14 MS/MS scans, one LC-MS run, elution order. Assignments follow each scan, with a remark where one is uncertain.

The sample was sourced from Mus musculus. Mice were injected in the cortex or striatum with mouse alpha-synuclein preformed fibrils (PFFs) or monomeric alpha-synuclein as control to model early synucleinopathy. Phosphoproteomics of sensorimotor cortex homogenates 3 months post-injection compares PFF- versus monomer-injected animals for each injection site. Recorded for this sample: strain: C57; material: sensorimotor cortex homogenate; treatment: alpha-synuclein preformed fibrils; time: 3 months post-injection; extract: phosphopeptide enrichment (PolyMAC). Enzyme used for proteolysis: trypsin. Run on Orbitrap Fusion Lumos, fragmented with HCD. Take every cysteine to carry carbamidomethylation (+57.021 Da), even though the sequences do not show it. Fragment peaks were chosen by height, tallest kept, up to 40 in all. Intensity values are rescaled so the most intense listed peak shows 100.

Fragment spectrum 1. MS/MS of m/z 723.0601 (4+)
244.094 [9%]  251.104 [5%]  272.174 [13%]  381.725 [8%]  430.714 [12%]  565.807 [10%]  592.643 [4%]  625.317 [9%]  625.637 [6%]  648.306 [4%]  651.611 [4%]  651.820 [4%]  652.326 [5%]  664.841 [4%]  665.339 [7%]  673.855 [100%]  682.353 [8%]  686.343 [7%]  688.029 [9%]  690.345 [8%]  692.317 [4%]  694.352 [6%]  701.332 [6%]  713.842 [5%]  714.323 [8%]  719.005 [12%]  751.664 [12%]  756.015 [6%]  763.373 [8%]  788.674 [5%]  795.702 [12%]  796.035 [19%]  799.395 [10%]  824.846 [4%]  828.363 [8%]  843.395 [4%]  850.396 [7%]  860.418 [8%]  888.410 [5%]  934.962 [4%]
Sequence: GADYTEPDS[Phospho]PREPPGGAHDPAPRS[Phospho]PR (0.55) / GADYT[Phospho]EPDSPREPPGGAHDPAPRS[Phospho]PR (0.35)
Localization is not certain.
Organism: Mus musculus
Precursor neutral mass: 2888.211 Da
Annotated peaks for the first candidate: 244.094 b_3, 272.174 y_2, 381.725 y_7-H3PO4 2+, 430.714 y_7 2+, 751.664 y_20 3+, 763.373 y_6, 828.363 y_22 3+, 843.395 y_7-NH3, 860.418 y_7

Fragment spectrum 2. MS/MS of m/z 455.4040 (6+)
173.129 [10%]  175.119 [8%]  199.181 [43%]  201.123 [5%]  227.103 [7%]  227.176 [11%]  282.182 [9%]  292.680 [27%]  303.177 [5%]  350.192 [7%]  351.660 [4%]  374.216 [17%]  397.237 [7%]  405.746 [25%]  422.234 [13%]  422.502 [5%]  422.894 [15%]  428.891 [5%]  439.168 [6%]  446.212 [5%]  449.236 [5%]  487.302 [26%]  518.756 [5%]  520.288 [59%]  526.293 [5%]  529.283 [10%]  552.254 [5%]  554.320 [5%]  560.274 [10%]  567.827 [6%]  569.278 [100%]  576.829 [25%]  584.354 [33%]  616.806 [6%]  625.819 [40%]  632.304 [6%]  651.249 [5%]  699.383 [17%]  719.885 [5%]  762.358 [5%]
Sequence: VTVPEAQAKS[Phospho]PTAGDKDGPTLPSKPR (0.75) / VTVPEAQAKSPT[Phospho]AGDKDGPTLPSKPR (0.05)
Localization is not certain.
Organism: Mus musculus
Precursor neutral mass: 2726.380 Da
Annotated peaks for the first candidate: 173.129 a_2, 175.119 y_1, 201.123 b_2, 282.182 b_3-H2O, 292.680 y_5 2+, 397.237 b_4, 487.302 y_4, 526.293 b_5, 584.354 y_5, 719.885 y_14 2+

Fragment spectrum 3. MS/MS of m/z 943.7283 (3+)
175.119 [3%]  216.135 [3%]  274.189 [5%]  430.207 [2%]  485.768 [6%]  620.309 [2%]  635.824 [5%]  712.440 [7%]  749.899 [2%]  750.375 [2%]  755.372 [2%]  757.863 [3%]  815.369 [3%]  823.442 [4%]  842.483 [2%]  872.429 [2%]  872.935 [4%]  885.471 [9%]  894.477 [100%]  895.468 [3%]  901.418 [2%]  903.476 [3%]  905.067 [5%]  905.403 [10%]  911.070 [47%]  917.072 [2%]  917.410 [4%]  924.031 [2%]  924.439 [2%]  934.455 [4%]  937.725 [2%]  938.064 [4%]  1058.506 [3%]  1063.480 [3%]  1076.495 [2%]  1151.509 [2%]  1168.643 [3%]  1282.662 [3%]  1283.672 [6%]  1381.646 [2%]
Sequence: RSADCS[Phospho]VQTDDEDNADWEQPVRR (0.65) / RSADCSVQT[Phospho]DDEDNADWEQPVRR (0.25)
Localization is not certain.
Organism: Mus musculus
Precursor neutral mass: 2828.163 Da
Annotated peaks for the first candidate: 175.119 y_1, 430.207 b_4, 485.768 y_7 2+, 635.824 y_10 2+, 757.863 y_12 2+, 815.369 y_13 2+, 911.070 parent-H3PO4 3+, 937.725 parent-H2O 3+, 938.064 parent-NH3 3+, 1151.509 y_19-H3PO4 2+

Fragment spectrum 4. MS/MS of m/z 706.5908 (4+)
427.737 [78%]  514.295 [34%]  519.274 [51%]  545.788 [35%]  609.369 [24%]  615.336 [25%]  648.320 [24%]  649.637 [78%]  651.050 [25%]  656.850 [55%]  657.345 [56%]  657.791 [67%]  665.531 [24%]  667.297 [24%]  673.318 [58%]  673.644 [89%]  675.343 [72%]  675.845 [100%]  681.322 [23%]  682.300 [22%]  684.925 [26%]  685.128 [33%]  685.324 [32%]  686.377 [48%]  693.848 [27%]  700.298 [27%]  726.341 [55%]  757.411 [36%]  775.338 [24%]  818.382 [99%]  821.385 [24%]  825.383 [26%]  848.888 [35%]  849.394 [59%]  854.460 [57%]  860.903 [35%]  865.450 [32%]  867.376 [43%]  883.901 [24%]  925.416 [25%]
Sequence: GLHKQPGFPQPSPSDDPSLS[Phospho]PRQDR (0.35) / GLHKQPGFPQPSPSDDPS[Phospho]LSPRQDR (0.20)
Localization is not certain.
Precursor neutral mass: 2822.334 Da
Annotated peaks for the first candidate: 519.274 y_9-H3PO4 2+, 545.788 b_10 2+, 726.341 y_13-H3PO4 2+, 775.338 y_13 2+, 818.382 y_15-H3PO4 2+, 867.376 y_15 2+

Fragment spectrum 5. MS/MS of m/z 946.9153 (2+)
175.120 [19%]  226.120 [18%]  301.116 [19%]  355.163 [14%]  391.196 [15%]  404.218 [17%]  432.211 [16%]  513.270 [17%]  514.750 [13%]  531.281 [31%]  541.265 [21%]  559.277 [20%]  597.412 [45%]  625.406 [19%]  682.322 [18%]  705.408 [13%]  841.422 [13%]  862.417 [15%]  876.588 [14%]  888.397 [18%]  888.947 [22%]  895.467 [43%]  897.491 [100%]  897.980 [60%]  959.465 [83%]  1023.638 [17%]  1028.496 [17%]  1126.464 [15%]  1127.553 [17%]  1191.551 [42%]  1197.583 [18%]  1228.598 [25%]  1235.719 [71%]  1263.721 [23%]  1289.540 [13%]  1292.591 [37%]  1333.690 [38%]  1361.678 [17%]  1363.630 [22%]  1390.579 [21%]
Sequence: SSSGLATYS[Phospho]PPM[Oxidation]GAVSER (0.90)
Mods: phosphorylation on S9 and oxidation on M12
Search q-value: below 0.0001
Organism: Mus musculus
Precursor neutral mass: 1891.816 Da
Annotated peaks: 175.120 y_1, 301.116 b_4-H2O, 391.196 y_3, 404.218 a_5, 432.211 b_5, 514.750 y_10-H3PO4 2+, 682.322 y_13-H3PO4 2+, 862.417 y_8, 895.467 y_9-CH4SO, 959.465 y_9, 1028.496 y_10-H3PO4, 1126.464 y_10, 1191.551 y_11-H3PO4, 1289.540 y_11, 1292.591 y_12-H3PO4, 1363.630 y_13-H3PO4, 1390.579 y_12

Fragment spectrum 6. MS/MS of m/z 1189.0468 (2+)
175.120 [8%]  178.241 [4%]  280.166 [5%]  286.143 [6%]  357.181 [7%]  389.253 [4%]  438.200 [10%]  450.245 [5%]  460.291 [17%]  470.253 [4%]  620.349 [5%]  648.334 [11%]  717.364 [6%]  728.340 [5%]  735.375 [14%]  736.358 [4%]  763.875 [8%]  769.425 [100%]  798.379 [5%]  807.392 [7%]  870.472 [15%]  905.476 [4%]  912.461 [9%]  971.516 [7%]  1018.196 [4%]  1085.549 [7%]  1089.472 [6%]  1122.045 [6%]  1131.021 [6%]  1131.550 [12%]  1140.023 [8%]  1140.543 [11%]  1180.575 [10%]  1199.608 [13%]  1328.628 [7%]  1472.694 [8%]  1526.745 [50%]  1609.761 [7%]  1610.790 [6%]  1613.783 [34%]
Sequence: DVATS[Phospho]PISPTENNTTPPDALTR (0.75) / DVAT[Phospho]SPISPTENNTTPPDALTR (0.15)
Localization is not certain.
Organism: Mus musculus
Precursor neutral mass: 2376.079 Da
Annotated peaks for the first candidate: 175.120 y_1, 286.143 b_3, 389.253 y_3, 460.291 y_4, 763.875 y_14 2+, 769.425 y_7, 798.379 y_15-H2O 2+, 807.392 y_15 2+, 870.472 y_8, 912.461 y_17 2+, 971.516 y_9, 1085.549 y_10, 1131.550 y_21 2+, 1199.608 y_11, 1328.628 y_12, 1526.745 y_14, 1613.783 y_15

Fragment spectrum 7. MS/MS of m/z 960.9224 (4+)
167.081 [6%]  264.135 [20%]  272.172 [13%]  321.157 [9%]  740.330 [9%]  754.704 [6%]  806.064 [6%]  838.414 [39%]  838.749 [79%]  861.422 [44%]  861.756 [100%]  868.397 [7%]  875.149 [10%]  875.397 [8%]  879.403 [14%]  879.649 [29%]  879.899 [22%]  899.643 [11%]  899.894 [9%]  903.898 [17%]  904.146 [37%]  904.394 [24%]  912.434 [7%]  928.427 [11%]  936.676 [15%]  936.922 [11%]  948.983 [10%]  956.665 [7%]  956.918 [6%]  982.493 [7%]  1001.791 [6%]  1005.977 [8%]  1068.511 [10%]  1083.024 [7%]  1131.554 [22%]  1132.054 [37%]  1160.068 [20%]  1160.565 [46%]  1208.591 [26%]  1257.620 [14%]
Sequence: MPHSAS[Phospho]FPDVDTTSNYHAQDYGSALSLQDHESPR (0.20) / MPHS[Phospho]ASFPDVDTTSNYHAQDYGSALSLQDHESPR (0.20) / MPHSASFPDVDTTS[Phospho]NYHAQDYGSALSLQDHESPR (0.05)
Localization is not certain.
Precursor neutral mass: 3839.660 Da
Annotated peaks for the first candidate: 272.172 y_2, 740.330 y_6, 868.397 y_7, 903.898 y_32 4+, 904.146 y_32 4+ 13C, 904.394 y_32 4+ 13C2, 928.427 y_17-H2O 2+, 956.665 parent-NH3 4+, 956.918 parent-NH3 4+ 13C, 1001.791 y_27 3+, 1005.977 y_18 2+, 1068.511 y_9

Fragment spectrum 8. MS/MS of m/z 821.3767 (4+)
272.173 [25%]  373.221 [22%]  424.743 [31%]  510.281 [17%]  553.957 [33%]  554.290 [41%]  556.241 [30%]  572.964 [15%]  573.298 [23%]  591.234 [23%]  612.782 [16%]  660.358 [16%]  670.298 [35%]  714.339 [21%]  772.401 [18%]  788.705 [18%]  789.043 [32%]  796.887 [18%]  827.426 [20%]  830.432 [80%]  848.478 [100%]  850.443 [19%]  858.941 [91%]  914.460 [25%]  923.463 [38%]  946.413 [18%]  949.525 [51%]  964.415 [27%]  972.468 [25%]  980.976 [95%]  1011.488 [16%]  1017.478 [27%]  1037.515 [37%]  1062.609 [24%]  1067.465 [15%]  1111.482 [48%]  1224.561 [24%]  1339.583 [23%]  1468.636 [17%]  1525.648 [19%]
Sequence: YS[Phospho]EERESTFLDEGPNEQEITPLQHTPR (0.45) / YSEERES[Phospho]TFLDEGPNEQEITPLQHTPR (0.45) / YSEEREST[Phospho]FLDEGPNEQEITPLQHTPR (0.10)
Localization is not certain.
Organism: Mus musculus
Precursor neutral mass: 3281.478 Da
Annotated peaks for the first candidate: 272.173 y_2, 373.221 y_3, 424.743 y_7 2+, 510.281 y_4, 553.957 y_14 3+, 554.290 y_14 3+ 13C, 556.241 b_9-H3PO4 2+, 572.964 y_15 3+, 573.298 y_15 3+ 13C, 612.782 b_10-H3PO4 2+, 660.358 y_11 2+, 670.298 b_11-H3PO4 2+, 796.887 parent-H3PO4 4+, 830.432 y_14 2+, 848.478 y_7, 858.941 y_15 2+, 914.460 y_16-H2O 2+, 923.463 y_16 2+, 949.525 y_8, 972.468 y_17-NH3 2+, 980.976 y_17 2+, 1037.515 y_18 2+, 1062.609 y_9, 1111.482 b_9-H3PO4, 1224.561 b_10-H3PO4, 1339.583 b_11-H3PO4, 1468.636 b_12-H3PO4, 1525.648 b_13-H3PO4

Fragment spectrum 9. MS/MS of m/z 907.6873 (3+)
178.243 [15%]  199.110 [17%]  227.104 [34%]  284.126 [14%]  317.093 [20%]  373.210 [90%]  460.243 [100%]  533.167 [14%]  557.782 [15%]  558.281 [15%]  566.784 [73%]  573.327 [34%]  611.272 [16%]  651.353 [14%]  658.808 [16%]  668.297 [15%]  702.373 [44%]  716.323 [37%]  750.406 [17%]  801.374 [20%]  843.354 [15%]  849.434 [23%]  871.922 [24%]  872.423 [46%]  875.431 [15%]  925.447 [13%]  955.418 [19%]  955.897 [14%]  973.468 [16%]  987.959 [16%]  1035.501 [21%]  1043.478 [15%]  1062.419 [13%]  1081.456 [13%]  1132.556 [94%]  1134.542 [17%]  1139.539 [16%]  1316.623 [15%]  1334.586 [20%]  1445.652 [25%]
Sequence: SSCSEYS[Phospho]PSIES[Phospho]DPEGFEISPEK (0.35) / SSCSEYS[Phospho]PS[Phospho]IESDPEGFEISPEK (0.35) / SS[Phospho]CSEYS[Phospho]PSIESDPEGFEISPEK (0.05) / S[Phospho]SCSEYS[Phospho]PSIESDPEGFEISPEK (0.05)
Localization is not certain.
Precursor neutral mass: 2720.040 Da
Annotated peaks for the first candidate: 199.110 int. PE-CO, 227.104 int. PE, 284.126 int. PEG, 317.093 b_3-H2O, 373.210 y_3, 460.243 y_4, 533.167 b_5-H2O, 557.782 y_10-H2O 2+, 558.281 y_10-H2O 2+ 13C, 566.784 y_10 2+, 573.327 y_5, 658.808 y_12-H3PO4 2+, 702.373 y_6, 849.434 y_7, 871.922 y_16-H3PO4 2+, 872.423 y_16-H3PO4 2+ 13C, 955.418 y_17-H3PO4 2+, 1035.501 y_9, 1132.556 y_10, 1316.623 y_12-H3PO4, 1445.652 y_13-H3PO4

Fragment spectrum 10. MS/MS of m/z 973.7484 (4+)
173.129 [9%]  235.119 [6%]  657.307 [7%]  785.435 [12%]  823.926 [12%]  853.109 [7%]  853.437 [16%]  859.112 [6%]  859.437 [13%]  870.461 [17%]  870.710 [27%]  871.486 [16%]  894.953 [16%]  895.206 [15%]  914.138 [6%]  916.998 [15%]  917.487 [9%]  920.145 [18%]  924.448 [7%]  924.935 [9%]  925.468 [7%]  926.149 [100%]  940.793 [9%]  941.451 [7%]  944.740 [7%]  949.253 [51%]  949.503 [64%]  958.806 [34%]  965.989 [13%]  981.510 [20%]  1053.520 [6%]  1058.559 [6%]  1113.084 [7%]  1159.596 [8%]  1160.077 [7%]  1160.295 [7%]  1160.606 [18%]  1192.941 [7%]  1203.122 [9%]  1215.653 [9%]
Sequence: TTIPHALLTWRPTSGEAEPPS[Phospho]PSAVSEKPLDAISQK (0.60)
Precursor neutral mass: 3890.964 Da
Annotated peaks: 785.435 y_15 2+, 871.486 y_8, 894.953 y_33 4+, 895.206 y_33 4+ 13C, 916.998 b_17 2+, 949.253 parent-H3PO4 4+, 949.503 parent-H3PO4 4+ 13C, 965.989 y_18 2+, 981.510 b_18 2+, 1053.520 y_29 3+, 1113.084 b_21-H3PO4 2+, 1160.606 y_32 3+, 1192.941 y_33 3+, 1215.653 y_11

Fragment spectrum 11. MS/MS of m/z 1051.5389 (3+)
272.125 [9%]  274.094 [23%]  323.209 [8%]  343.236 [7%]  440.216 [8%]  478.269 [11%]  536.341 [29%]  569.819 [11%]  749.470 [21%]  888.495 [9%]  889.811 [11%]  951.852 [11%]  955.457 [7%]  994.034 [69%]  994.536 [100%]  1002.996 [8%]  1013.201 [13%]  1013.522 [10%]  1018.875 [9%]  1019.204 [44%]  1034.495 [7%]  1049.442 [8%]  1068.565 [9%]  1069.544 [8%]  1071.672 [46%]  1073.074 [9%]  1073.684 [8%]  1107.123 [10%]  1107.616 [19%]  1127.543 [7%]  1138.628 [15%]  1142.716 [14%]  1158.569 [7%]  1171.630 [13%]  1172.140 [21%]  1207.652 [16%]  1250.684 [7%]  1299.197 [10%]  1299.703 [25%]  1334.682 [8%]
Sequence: TTSVS[Phospho]PSAELLPDSTSEEVAPPKPPLPGIR (0.50) / TTS[Phospho]VSPSAELLPDSTSEEVAPPKPPLPGIR (0.20) / T[Phospho]TSVSPSAELLPDSTSEEVAPPKPPLPGIR (0.10) / TT[Phospho]SVSPSAELLPDSTSEEVAPPKPPLPGIR (0.05)
Localization is not certain.
Organism: Mus musculus
Precursor neutral mass: 3151.595 Da
Annotated peaks for the first candidate: 272.125 b_3-H2O, 323.209 int. PPK, 536.341 y_10 2+, 749.470 y_7, 994.034 y_19 2+, 994.536 y_19 2+ 13C, 1018.875 parent-H3PO4 3+, 1068.565 b_11-H3PO4, 1071.672 y_10, 1107.123 y_21 2+, 1107.616 y_21 2+ 13C, 1142.716 y_11, 1171.630 y_22 2+, 1172.140 y_22 2+ 13C, 1250.684 y_24 2+, 1299.197 y_25 2+, 1299.703 y_25 2+ 13C

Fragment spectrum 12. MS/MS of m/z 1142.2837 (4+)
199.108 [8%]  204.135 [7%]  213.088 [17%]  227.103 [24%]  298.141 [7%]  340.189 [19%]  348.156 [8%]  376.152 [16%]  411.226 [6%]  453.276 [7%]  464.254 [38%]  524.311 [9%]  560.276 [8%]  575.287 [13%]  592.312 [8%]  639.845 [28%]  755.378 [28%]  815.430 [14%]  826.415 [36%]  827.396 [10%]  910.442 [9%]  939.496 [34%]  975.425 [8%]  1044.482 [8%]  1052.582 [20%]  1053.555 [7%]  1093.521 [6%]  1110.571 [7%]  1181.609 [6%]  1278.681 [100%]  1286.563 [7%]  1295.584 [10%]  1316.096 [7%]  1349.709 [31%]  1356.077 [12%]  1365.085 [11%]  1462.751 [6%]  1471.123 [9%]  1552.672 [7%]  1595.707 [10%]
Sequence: IADFGM[Oxidation]CKENIWDGVTTKTFCGT[Phospho]PDYIAPEIIAYQPYGK (0.35) / IADFGM[Oxidation]CKENIWDGVTTKT[Phospho]FCGTPDYIAPEIIAYQPYGK (0.20) / IADFGM[Oxidation]CKENIWDGVT[Phospho]TKTFCGTPDYIAPEIIAYQPYGK (0.20) / IADFGM[Oxidation]CKENIWDGVTT[Phospho]KTFCGTPDYIAPEIIAYQPYGK (0.15)
Localization is not certain.
Organism: Mus musculus
Precursor neutral mass: 4565.106 Da
Annotated peaks for the first candidate: 199.108 int. PE-CO, 204.135 y_2, 213.088 int. PD, 227.103 int. PE, 298.141 int. APE, 340.189 int. PEI, 376.152 int. PDY, 411.226 int. IAPE, 453.276 int. PEII, 464.254 y_4, 524.311 int. PEIIA, 560.276 int. PDYIA, 575.287 y_5-NH3, 592.312 y_5, 639.845 y_11 2+, 755.378 y_6, 826.415 y_7, 939.496 y_8, 1052.582 y_9, 1278.681 y_11, 1295.584 b_11, 1316.096 b_23-H3PO4 2+, 1349.709 y_12, 1356.077 b_23-H2O 2+, 1365.085 b_23 2+, 1471.123 b_25 2+

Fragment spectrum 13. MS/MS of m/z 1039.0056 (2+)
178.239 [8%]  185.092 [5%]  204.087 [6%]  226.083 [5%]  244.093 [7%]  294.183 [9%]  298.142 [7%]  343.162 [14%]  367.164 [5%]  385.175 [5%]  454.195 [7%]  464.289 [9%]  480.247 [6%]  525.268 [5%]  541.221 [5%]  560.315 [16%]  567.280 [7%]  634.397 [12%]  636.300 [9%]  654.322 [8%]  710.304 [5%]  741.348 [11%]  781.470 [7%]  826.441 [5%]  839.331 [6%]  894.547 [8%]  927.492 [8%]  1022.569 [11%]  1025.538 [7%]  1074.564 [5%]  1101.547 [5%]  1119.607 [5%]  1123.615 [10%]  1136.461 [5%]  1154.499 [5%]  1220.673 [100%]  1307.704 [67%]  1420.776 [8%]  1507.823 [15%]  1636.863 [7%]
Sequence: S[Phospho]SSVESLSPGGDLFGLGIFK (0.45) / SSS[Phospho]VESLSPGGDLFGLGIFK (0.35) / SS[Phospho]SVESLSPGGDLFGLGIFK (0.20)
Localization is not certain.
Organism: Mus musculus
Precursor neutral mass: 2075.997 Da
Annotated peaks for the first candidate: 185.092 int. SP, 244.093 b_3-H3PO4, 294.183 y_2, 343.162 b_4-H3PO4, 464.289 y_4, 634.397 y_6, 781.470 y_7, 894.547 y_8, 1123.615 y_11, 1220.673 y_12, 1307.704 y_13, 1507.823 y_15, 1636.863 y_16

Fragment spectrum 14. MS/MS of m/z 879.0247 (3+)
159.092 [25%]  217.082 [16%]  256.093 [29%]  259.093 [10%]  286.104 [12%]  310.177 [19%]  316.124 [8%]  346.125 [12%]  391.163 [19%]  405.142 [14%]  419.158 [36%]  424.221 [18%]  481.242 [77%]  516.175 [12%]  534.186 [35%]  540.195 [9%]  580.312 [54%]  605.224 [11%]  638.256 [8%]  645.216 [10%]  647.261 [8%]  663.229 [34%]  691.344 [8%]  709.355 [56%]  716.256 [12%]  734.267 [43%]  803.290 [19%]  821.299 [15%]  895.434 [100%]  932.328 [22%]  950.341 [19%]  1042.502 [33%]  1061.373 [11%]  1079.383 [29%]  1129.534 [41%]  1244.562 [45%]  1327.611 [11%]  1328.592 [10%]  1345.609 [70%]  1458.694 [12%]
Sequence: [Acetyl]-S[Phospho]GSYDEASEEITDSFWEVGNYK (0.50) / [Acetyl]-SGS[Phospho]YDEASEEITDSFWEVGNYK (0.45)
Localization is not certain.
Organism: Mus musculus
Precursor neutral mass: 2634.052 Da
Annotated peaks for the first candidate: 159.092 imm(W), 217.082 int. SE, 256.093 b_3-H3PO4, 259.093 int. EE, 310.177 y_2, 346.125 int. SEE, 419.158 b_4-H3PO4, 424.221 y_3, 481.242 y_4, 534.186 b_5-H3PO4, 580.312 y_5, 663.229 b_6-H3PO4, 691.344 y_6-H2O, 709.355 y_6, 734.267 b_7-H3PO4, 821.299 b_8-H3PO4, 895.434 y_7, 950.341 b_9-H3PO4, 1042.502 y_8, 1079.383 b_10-H3PO4, 1129.534 y_9, 1244.562 y_10, 1327.611 y_11-H2O, 1328.592 y_11-NH3, 1345.609 y_11, 1458.694 y_12